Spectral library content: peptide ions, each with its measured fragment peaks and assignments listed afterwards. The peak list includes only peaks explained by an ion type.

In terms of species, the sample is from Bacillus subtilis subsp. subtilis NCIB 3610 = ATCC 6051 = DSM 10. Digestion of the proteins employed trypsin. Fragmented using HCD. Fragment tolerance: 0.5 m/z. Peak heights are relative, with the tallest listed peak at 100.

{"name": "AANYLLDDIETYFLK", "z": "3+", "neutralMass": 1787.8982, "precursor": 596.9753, "Mz": [229.0,242.1,257.0,407.3,516.2,533.1,552.2,570.2,671.2,800.3], "abundance": [30.5,19.9,50.3,40.7,30.6,45.6,36.4,37.2,68.0,100.0], "assignment": ["a3","y2-H2O","b3","y3","b5-NH3","b5","y4-H2O","y4","y5","y6"]}
ID confidence: near certain, 99%

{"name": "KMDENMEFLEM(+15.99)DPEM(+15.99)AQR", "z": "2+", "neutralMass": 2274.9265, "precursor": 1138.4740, "Mz": [260.1,303.2,374.4,375.2,486.1,504.2,521.3,601.2,747.2,861.2,862.2,863.2,878.3,1025.3,1026.3,1074.8], "abundance": [9.7,14.2,25.0,31.8,9.9,16.3,17.4,22.9,100.0,14.6,20.9,12.7,21.9,21.0,14.5,88.5], "assignment": ["b2","y2","y3","b3","b4-H2O","b4","y4","b5-NH3","y6","b7-NH3","y7","y7 isotope","b7","b8","b8 isotope","y17^2"]}
ID confidence: near certain, 99%

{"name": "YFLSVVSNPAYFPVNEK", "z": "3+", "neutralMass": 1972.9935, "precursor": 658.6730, "Mz": [283.2,293.6,311.1,373.1,390.1,424.2,489.1,493.2,532.7,569.2,586.2,587.3,733.3,734.3,892.3,896.4,897.4,910.4,1064.4], "abundance": [81.8,9.3,54.0,9.6,31.9,11.8,9.7,8.1,17.8,14.1,100.0,45.0,51.7,23.1,9.8,50.9,36.2,8.5,20.0], "assignment": ["a2","y5^2","b2","y3-NH3","y3","b3","y4","b4-H2O","y9^2","y5-NH3","y5","y5 isotope","y6","y6 isotope","b8-H2O","y7","y7 isotope","b8","y9"]}
ID confidence: near certain, 99%